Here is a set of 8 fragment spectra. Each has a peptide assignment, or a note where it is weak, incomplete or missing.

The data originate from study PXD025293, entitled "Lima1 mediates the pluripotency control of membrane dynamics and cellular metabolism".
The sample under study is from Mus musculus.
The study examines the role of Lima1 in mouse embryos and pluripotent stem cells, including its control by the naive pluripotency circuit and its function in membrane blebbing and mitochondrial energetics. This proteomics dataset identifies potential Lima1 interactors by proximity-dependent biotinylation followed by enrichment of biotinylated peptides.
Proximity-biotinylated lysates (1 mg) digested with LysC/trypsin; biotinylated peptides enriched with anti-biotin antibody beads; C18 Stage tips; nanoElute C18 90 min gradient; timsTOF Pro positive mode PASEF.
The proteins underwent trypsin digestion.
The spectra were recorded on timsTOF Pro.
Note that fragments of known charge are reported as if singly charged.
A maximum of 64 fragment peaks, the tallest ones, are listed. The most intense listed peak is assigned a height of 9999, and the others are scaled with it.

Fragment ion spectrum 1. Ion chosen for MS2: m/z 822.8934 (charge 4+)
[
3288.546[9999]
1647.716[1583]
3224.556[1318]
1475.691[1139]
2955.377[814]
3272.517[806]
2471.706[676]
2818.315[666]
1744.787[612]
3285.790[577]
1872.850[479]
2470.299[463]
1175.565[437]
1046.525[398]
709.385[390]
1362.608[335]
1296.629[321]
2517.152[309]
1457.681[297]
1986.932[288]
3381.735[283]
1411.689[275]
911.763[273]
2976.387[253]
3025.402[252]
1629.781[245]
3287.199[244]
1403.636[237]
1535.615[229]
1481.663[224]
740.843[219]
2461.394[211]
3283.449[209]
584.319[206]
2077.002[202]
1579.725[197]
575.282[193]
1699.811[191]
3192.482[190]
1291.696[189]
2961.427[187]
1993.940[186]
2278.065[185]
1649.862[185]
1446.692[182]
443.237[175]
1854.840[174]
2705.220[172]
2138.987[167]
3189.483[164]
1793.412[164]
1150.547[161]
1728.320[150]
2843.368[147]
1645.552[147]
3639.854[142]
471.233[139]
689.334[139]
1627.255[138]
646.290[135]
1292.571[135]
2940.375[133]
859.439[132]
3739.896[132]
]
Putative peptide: VYAHIYHQHFDSVM(ox)QLQEEAHLNTSFK (good, 90%)
Modified residues: oxidation on M14 | Elemental formula: C148H214N40O44S | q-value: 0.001 | Protein: MOB kinase activator 1A (Mob1a, Q921Y0) | Location: 158-184
Annotated peaks: a4 (443.237), b4 (471.233), b9^2+ (575.282), b5 (584.319), y6 (709.385), b12-H2O^2+ (740.843), y9 (1046.525), y10 (1175.565), b10 (1296.629), b12-NH3 (1481.663), b13-H2O (1579.725), b14 (1744.787), b15-H2O (1854.840), b15 (1872.850), y22 (2705.220), y23 (2818.315), y24 (2955.377), y26 (3189.483), precursor (3288.546)

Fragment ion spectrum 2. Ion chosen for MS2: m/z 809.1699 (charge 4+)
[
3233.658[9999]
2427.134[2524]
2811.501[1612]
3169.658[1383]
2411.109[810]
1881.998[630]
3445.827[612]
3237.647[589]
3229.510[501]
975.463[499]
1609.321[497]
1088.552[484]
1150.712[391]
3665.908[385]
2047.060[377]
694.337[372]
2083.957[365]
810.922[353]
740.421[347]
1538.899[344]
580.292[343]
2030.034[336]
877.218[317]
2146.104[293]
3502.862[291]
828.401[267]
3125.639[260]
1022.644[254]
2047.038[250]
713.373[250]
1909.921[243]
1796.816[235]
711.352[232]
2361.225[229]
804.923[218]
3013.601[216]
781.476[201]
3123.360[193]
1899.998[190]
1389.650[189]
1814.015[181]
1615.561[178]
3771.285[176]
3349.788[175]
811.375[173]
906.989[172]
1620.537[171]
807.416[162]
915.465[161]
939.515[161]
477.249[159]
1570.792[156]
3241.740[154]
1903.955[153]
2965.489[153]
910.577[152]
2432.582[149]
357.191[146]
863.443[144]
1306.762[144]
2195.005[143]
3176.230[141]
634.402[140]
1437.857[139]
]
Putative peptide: VGLHKVFKLQSSLTC(cam)NSM(ox)VLFDHVGC(cam)LK (firm, 99%)
Modified residues: carbamidomethylation on C15, oxidation on M18 and carbamidomethylation on C26 | Elemental formula: C143H233N39O40S3 | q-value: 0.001 | Protein: DNA topoisomerase 2-alpha (Top2a, Q01320) | Location: 982-1009
Annotated peaks: y6^2+ (357.191), y4 (477.249), b6 (634.402), y12^2+ (711.352), y6 (713.373), b7 (781.476), precursor-NH3^4+ (804.923), y7-NH3 (811.375), y7 (828.401), b16^2+ (906.989), y8 (975.463), b9 (1022.644), y9 (1088.552), b10 (1150.712), b12-H2O (1306.762), b13 (1437.857), b14 (1538.899), y15 (1796.816), b17-H2O (1881.998), b17 (1899.998), b18-NH3 (2030.034), b18 (2047.038), y18 (2083.957), b19 (2146.104), y19-NH3 (2195.005), precursor (3233.658)

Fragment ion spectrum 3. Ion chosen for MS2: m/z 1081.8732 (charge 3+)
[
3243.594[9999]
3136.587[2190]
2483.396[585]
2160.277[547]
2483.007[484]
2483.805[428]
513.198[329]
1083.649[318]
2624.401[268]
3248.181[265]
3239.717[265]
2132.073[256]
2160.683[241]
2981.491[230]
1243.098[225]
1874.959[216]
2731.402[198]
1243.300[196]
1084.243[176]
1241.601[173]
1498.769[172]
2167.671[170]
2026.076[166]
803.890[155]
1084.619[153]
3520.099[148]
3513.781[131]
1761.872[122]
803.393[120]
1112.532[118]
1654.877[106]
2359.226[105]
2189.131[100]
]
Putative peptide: FDYSPEFLLWALRPPGWLLQWHC(cam)GVR (tentative, 60%)
Annotated peaks: b4 (513.198), y13^2+ (803.393), y13^2+ isotope (803.890), b9 (1112.532), y14 (1761.872), y15 (1874.959), y17 (2132.073), b18 (2189.131), y22 (2731.402), y24 (2981.491), precursor (3243.594)

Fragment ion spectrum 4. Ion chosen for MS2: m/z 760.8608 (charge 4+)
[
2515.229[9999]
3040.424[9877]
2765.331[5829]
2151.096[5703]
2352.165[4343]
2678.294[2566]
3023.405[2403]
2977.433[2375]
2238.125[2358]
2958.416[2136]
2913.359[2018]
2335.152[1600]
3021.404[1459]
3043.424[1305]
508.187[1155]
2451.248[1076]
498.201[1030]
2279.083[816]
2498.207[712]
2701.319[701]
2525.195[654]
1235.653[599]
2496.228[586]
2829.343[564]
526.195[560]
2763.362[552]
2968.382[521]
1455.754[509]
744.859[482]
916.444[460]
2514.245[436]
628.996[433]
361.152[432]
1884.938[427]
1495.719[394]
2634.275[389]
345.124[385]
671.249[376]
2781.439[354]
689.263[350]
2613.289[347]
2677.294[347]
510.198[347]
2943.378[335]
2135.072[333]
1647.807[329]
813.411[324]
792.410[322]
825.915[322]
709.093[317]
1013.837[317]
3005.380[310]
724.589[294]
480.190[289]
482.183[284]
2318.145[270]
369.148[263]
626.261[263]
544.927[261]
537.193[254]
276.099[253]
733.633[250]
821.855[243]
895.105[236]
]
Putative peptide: AGM(ox)SYYNSPGLHVQHM(ox)GASHGITRPSPR (good, 90%)
Modified residues: oxidation on M3 and oxidation on M16 | Elemental formula: C129H198N42O40S2 | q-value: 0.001 | Protein: Coiled-coil domain-containing protein 6 (Ccdc6, D3YZP9) | Location: 381-408
Annotated peaks: b3 (276.099), b4-H2O (345.124), a5 (498.201), b5-H2O (508.187), b5 (526.195), b6-H2O (671.249), b6 (689.263), precursor-CH4SO^4+ (744.859), y12 (1235.653), y14-CH4SO (1455.754), y15 (1647.807), y20 (2151.096), y21 (2238.125), y22-NH3 (2335.152), y22 (2352.165), y23-CH4SO (2451.248), y23-NH3 (2498.207), y23 (2515.229), y24 (2678.294), y25-CH4SO (2701.319), y25 (2765.331), precursor (3040.424)

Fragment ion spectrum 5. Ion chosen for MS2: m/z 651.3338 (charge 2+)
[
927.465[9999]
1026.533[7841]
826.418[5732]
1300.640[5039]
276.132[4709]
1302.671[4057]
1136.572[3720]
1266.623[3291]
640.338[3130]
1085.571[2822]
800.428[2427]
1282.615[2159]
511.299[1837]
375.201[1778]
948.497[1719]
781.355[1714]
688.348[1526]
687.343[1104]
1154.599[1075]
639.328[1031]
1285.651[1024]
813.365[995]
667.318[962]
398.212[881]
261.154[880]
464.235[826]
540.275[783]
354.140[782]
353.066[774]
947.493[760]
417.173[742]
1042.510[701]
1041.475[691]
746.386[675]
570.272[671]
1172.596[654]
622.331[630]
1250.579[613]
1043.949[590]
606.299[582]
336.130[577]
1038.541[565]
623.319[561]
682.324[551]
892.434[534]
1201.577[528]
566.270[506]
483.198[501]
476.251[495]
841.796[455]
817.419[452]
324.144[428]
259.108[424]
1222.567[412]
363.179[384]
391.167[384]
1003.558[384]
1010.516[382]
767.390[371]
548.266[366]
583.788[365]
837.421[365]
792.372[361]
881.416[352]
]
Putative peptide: FQVTWELHNK (firm, 99%)
Modified residues: none | Elemental formula: C61H88N16O16 | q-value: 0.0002 | Protein: Protein FAM193A (Fam193a, Q8CGI1) | Location: 63-72
Annotated peaks: b2-NH3 (259.108), y2 (261.154), b2 (276.132), b3 (375.201), y3 (398.212), internal TWE (417.173), y7^2+ (464.235), b4 (476.251), y4 (511.299), internal WELH (566.270), y5-H2O (622.331), y5-NH3 (623.319), y5 (640.338), y6 (826.418), y7 (927.465), y8 (1026.533), y9-H2O (1136.572), y9 (1154.599)

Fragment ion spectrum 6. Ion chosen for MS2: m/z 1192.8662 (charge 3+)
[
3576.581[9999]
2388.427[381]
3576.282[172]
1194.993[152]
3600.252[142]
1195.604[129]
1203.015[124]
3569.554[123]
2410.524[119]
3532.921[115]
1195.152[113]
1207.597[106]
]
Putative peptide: ENILVSM(ox)GAVGEGFHNYHHAFPYDYSASEYR (tentative, 60%); or MSKVPRSSSEAEDIWETEDDM(ox)TEGDLGYGLGR (speculative, 5%)
Different peptides fit this precursor.
Annotated peaks for the leading candidate: precursor (3576.581)

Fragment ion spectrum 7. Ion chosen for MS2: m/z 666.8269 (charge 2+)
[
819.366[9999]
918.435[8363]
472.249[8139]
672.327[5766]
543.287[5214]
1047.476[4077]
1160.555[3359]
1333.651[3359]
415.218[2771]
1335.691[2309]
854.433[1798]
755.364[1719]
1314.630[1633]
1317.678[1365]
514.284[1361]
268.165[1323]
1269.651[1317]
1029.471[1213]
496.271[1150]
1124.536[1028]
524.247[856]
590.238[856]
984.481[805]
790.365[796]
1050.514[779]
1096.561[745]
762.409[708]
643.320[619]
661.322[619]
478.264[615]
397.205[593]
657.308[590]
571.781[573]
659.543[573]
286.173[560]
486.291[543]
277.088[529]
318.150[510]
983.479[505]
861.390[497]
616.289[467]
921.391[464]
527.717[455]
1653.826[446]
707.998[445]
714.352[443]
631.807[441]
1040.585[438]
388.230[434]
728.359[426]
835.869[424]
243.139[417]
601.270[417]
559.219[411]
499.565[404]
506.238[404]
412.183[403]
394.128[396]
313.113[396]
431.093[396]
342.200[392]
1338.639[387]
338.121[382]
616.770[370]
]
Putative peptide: ATLEVM(ox)EAPAER (firm, 99%)
Modified residues: oxidation on M6 | Elemental formula: C55H93N15O21S | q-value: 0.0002 | Protein: L-threonine 3-dehydrogenase, mitochondrial (Tdh, Q8K3F7) | Location: 274-285
Annotated peaks: b3-H2O (268.165), b3 (286.173), internal LEV (342.200), b4-H2O (397.205), b4 (415.218), y4 (472.249), a5 (486.291), b5-H2O (496.271), b5 (514.284), y9^2+ (524.247), y5 (543.287), y10-H2O^2+ (571.781), b6-H2O (643.320), b6 (661.322), y6 (672.327), y7-CH4SO (755.364), b7 (790.365), y7 (819.366), y8-CH4SO (854.433), b8 (861.390), y8 (918.435), y9-CH4SO (983.479), y9-H2O (1029.471), y9 (1047.476), y10-CH4SO (1096.561), y10 (1160.555)

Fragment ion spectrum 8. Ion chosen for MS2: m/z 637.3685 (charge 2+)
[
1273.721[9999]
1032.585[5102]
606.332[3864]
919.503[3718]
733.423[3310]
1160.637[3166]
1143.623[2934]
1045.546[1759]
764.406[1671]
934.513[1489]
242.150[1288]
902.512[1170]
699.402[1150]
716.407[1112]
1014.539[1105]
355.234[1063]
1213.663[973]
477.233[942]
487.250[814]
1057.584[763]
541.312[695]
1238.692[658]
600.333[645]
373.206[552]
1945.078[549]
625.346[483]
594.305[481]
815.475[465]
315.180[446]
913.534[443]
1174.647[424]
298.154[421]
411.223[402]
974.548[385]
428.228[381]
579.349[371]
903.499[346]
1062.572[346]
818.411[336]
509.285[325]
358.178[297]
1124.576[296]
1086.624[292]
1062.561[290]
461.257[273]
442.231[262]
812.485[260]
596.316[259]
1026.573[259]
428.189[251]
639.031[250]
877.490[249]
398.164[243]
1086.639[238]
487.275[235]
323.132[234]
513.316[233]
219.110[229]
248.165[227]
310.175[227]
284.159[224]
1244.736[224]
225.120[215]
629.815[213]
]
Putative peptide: IQLWKPPYTK (firm, 99%)
Modified residues: none | Elemental formula: C63H96N14O14 | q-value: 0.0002 | Protein: NEDD8 ultimate buster 1 (Nub1, P54729) | Location: 20-29
Annotated peaks: b2-NH3 (225.120), b2 (242.150), b3 (355.234), internal PPY (358.178), y3 (411.223), internal QLW (428.228), internal WKPP (509.285), a4 (513.316), b4 (541.312), y6 (733.423), y7 (919.503), b8 (1026.573), y8 (1032.585), y9-NH3 (1143.623), y9 (1160.637), precursor (1273.721)